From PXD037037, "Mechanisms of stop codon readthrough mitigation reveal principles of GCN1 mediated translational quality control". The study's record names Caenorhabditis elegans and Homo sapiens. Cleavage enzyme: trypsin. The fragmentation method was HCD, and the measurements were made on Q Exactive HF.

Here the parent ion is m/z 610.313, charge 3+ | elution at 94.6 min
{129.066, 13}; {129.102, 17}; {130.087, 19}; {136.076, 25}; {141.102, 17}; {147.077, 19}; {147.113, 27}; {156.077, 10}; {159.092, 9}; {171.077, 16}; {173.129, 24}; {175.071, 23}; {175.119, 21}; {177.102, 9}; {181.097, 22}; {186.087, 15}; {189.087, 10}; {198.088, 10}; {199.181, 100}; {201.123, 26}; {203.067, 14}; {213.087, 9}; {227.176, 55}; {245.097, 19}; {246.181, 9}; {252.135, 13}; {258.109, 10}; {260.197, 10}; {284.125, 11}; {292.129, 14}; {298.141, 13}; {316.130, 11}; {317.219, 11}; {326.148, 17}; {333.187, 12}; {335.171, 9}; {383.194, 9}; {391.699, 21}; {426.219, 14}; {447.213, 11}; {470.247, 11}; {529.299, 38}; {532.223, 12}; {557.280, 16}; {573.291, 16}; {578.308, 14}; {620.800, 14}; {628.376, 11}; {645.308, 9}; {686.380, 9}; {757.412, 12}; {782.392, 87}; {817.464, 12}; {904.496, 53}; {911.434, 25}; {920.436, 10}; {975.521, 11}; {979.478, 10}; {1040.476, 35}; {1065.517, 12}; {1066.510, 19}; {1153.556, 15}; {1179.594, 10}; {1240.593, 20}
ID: LLASGFSLEEPQSHASR
Estimated probability: 0.99
Also possible: none in contention
Mods: none
Matched intensity: 38%
Bonds covered: 10 of 16
Protein match: Heat shock protein 90 (hsp-90, Q18688)
Protein's organism: Caenorhabditis elegans
Neutral mass: 1827.917 Da
Order not shown by the fragments: A3-F6, P11-Q12, A15-S16
Ion assignments: {"y1": 175.119, "a2": 199.181, "b2": 227.176, "int SGF": 292.129, "y3": 333.187, "y7^2": 391.699, "y8-H2O^2": 447.213, "y4": 470.247, "y5": 557.280, "y11^2": 620.800, "y7": 782.392, "y8": 911.434, "y9": 1040.476, "y10": 1153.556, "y11": 1240.593}